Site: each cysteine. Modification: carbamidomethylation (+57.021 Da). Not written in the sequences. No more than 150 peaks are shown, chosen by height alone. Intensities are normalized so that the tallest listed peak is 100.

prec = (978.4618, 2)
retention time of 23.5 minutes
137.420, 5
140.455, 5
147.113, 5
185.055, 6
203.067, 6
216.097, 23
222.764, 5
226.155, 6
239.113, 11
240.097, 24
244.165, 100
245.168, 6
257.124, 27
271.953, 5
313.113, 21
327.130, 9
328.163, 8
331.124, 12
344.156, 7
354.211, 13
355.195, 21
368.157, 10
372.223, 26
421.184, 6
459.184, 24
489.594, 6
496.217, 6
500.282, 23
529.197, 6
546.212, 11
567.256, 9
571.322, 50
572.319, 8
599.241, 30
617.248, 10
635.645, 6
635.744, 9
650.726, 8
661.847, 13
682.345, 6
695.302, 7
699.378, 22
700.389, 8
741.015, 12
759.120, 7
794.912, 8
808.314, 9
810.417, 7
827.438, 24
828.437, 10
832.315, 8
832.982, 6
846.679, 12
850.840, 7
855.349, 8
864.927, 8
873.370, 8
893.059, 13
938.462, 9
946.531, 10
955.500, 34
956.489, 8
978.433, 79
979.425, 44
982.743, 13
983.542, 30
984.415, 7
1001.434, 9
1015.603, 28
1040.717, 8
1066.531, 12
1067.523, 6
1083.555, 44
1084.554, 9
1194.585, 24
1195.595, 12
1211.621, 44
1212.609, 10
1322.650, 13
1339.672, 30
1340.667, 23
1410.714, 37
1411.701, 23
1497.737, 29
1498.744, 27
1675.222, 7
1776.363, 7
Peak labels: {"147.11": "y1 +K", "244.17": "y2 +P", "372.22": "y3 +Q", "500.28": "y4 +Q", "571.32": "y5 +A", "699.38": "y6 +Q", "827.44": "y7 +Q", "955.50": "y8 +Q", "1083.56": "y9 +Q", "1211.62": "y10 +Q", "1339.67": "y11 +Q", "1410.71": "y12 +A", "1497.74": "y13 +S", "203.07": "b2 +DS", "331.12": "b3 +Q", "459.18": "b4 +Q", "546.21": "b5 +S", "617.25": "b6 +A", "873.37": "b8 +QQ", "1001.43": "b9 +Q", "226.16": "y2-H2O", "354.21": "y3-H2O", "355.20": "y3-NH3", "682.35": "y6-NH3", "810.42": "y7-NH3", "938.46": "y8-NH3", "1066.53": "y9-NH3", "1194.59": "y10-NH3", "1322.65": "y11-NH3", "185.06": "b2-H2O", "313.11": "b3-H2O", "529.20": "b5-NH3", "599.24": "b6-H2O", "855.35": "b8-H2O", "984.42": "b9-NH3", "216.10": "int(SQ)", "257.12": "int(QQ)", "328.16": "int(AQQ)", "344.16": "int(SQQ)", "245.17": "y2 isotope", "828.44": "y7 isotope", "1084.55": "y9 isotope", "1195.60": "y10-NH3 isotope", "1340.67": "y11 isotope", "1498.74": "y13 isotope"}
Leading candidate: DSQQSAQQQQQQAQQPK - firm
Molecular formula: C77H126N28O32; Theoretical neutral mass: 1954.9093 Da; Mass error: -0.1 ppm; Explained intensity: 63%; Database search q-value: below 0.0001; Organism: Mus musculus; Residues the ladder does not order: D1-S2

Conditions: Source species: Mus musculus. Sample conditions: strain: Pkd1 flox/flox; Pax8rtTA; TetOCre; material: primary kidney cell culture; extract: anti-Anks3 immunoprecipitate, 75 kDa gel band. Peptides were produced with trypsin as the protease. Acquisition was done on Q Exactive Plus.